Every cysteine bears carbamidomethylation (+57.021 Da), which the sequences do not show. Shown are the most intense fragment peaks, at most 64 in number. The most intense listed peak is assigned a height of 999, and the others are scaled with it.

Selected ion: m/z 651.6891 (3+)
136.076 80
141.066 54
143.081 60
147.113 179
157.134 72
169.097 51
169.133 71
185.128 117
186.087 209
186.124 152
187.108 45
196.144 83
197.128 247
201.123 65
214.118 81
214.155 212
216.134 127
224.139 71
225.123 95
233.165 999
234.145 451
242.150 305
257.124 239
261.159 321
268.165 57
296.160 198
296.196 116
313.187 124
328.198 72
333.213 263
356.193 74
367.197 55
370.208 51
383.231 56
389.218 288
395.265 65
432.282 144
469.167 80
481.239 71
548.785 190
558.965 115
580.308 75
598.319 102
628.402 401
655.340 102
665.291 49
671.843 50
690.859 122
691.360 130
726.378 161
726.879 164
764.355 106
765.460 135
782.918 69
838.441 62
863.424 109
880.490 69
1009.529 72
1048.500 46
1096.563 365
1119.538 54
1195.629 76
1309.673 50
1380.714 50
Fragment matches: {"147.113": "y(1)+", "234.145": "y(2)+", "333.213": "y(3)+", "432.282": "y(4)+", "628.402": "y(6)+", "765.460": "y(7)+", "383.231": "y(7)++", "880.490": "y(8)+", "1009.529": "y(9)+", "1096.563": "y(10)+", "548.785": "y(10)++", "1195.629": "y(11)+", "598.319": "y(11)++", "1309.673": "y(12)+", "655.340": "y(12)++", "1380.714": "y(13)+", "690.859": "y(13)++", "726.378": "y(14)++", "782.918": "y(15)++", "261.159": "b(2)+", "389.218": "b(3)+", "216.134": "y(2)-H2O+", "838.441": "y(16)-NH3++", "233.165": "a(2)+", "143.081": "int AA", "157.134": "int LA-CO", "169.097": "int VS-H2O", "169.133": "int PV-CO", "185.128": "int LA", "186.087": "int AN", "186.124": "int NV-CO", "187.108": "int VS", "197.128": "int PV", "214.118": "int NV", "214.155": "int LQ-CO", "242.150": "int LQ", "257.124": "int AAN", "296.196": "int PVV", "313.187": "int QLA", "356.193": "int AANV", "370.208": "int LAAN", "395.265": "int PVVV", "469.167": "int SEDH", "691.360": "y(13)++ isotope", "726.879": "y(14)++ isotope"}
Putative peptide: FLQLAANVSEDHPVVVSK, probability 0.99
PTMs: none; Chemical formula: C88H141N23O27; Monoisotopic mass: 1952.0367 Da; Precursor mass error: +4.5 ppm; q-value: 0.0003; Stretches of unproven order: F1-L2, P13-V14

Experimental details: Proteins were subjected to digestion with trypsin. Instrument and fragmentation method: Q Exactive, HCD.